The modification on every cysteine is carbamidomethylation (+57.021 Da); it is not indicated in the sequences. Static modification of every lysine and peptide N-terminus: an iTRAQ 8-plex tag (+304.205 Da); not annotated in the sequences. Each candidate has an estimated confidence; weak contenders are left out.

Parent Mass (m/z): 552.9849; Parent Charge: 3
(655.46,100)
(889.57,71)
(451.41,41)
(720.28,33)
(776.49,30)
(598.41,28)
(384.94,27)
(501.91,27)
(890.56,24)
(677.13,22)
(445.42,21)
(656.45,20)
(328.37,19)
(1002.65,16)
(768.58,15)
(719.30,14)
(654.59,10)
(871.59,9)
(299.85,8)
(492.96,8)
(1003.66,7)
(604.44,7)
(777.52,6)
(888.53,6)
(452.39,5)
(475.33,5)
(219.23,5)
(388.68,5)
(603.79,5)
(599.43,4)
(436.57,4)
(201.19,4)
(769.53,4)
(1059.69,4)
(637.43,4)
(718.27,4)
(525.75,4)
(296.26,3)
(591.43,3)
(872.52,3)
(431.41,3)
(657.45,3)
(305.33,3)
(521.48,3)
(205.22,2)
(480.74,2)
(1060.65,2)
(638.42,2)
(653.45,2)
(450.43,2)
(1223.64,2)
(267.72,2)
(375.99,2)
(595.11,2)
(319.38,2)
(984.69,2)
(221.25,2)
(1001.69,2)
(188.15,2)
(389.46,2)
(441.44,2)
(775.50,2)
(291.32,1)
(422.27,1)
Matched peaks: y1 +K 451.41 | y2 +M(ox) 598.41 | y2++ 299.85 | y3 +G 655.46 | y3++ 328.37 | y4 +L 768.58 | y4++ 384.94 | b2 +GL 475.33 | b3 +E 604.44 | b5 +DG 776.49 | b6 +L 889.57 | b6++ 445.42 | b7 +L 1002.65 | b7++ 501.91 | b8 +G 1059.69 | y3-H2O 637.43 | b6-H2O 871.59 | b7-H2O++ 492.96 | b8-H2O++ 521.48 | y1 M+1 452.39 | y2 M+1 599.43 | y3 M+1 656.45 | y4 M+1 769.53 | b5 M+1 777.52 | b6-H2O M+1 872.52 | b6 M+1 890.56 | b7 M+1 1003.66 | b8 M+1 1060.65
Proposed sequence: GLEDGLLGM(ox)K - 0.99
Mods: oxidation on M9
Molecular formula: C58[13C]14H125N17[15N]2O22S
Calculated monoisotopic mass: 1655.9378 Da
Precursor mass error: -3.0 ppm
Explained intensity: 76%
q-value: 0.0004
Observed mass: 1655.933 Da
Order not fixed by the main ion series: G1-L2, D4-G5

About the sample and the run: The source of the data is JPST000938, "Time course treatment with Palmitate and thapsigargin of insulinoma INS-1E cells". Sample: Rattus rattus. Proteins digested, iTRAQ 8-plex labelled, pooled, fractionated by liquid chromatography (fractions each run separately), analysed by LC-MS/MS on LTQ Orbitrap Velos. Experimental condition: material: INS-1E insulinoma cells; strain: INS-1E. Proteolysis: trypsin. The instrument was LTQ Orbitrap Velos, and the fragmentation method was CID. Fragments were measured at unit resolution, so match them within 0.5 m/z.